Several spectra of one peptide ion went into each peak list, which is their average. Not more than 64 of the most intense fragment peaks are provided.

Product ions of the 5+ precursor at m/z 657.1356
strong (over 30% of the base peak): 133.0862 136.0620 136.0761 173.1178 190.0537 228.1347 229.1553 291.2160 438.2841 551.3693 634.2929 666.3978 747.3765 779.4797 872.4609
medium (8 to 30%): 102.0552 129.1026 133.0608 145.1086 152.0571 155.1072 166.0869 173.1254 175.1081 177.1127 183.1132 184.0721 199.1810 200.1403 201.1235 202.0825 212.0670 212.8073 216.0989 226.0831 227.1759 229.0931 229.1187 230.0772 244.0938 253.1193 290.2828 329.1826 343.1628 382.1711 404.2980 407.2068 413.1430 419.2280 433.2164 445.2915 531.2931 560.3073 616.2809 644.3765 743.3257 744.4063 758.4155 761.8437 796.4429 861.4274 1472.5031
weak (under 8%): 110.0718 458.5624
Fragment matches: {"cleaved tag": 145.1086, "y1": 291.2160, "TNI internal": 329.1826, "LND internal": 343.1628, "b3": 433.2164, "y2": 438.2841, "y3": 551.3693, "b5-H2O": 616.2809, "b5": 634.2929, "y4": 666.3978, "b6": 747.3765, "y5": 779.4797, "b7": 861.4274}
Candidates, best first:
  (+144.10)-NSSSNINNTDNNTNIILNDNSVIDLFK(+144.10) [0.90]
Modified residues: an iTRAQ 4-plex tag on the N-terminus and an iTRAQ 4-plex tag on K27
Molecular formula: C132[13C]6H225N39[15N]2O51
Calculated monoisotopic mass: 3280.6415 Da

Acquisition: Biological source: Plasmodium falciparum. MS/MS fragmentation: HCD.